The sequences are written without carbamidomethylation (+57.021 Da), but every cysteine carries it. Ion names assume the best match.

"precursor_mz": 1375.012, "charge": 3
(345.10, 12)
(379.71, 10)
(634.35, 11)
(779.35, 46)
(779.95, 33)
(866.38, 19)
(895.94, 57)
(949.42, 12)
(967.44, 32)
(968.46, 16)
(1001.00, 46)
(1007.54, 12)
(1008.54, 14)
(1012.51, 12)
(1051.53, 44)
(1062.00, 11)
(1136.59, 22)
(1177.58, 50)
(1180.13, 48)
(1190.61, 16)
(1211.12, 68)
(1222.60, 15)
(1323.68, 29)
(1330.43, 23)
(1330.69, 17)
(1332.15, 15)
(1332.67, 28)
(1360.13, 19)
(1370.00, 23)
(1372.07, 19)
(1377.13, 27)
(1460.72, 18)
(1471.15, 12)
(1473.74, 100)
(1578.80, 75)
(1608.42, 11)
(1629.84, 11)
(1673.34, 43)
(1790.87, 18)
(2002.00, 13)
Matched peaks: 1007.54 (y9), 1790.87 (y16), 895.94 (y16 2+), 1001.00 (y18 2+ +PL), 1051.53 (y19 2+ +T), 1332.15 (y25 2+), 1473.74 (y28 2+ +PSV), 1578.80 (y30 2+ +PL), 779.35 (b7), 866.38 (b8 +S), 967.44 (b9 +T), 1177.58 (b11 +PL), 1460.72 (b14 +PSV), 949.42 (b9-H2O), 1008.54 (y9 M+1)
Top hit: FSTNESISTPLPSVGFSQAATPLPEEDEAIDGDIYLLAK
Match confidence: uncertain, 60%
Not ruled out: another sequence or form [uncertain, 40%]
Observed mass: 4122.014 Da

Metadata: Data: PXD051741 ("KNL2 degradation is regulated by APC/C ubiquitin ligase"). The sample analysed here came from Arabidopsis thaliana. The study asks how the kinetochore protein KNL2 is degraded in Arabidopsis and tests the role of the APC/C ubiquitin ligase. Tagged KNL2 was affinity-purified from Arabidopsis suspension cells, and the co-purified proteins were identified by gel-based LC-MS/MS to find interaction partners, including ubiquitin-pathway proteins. Sample conditions: extract: IgG bead affinity purification, in-gel tryptic digest. Digest: trypsin. MS used: maXis.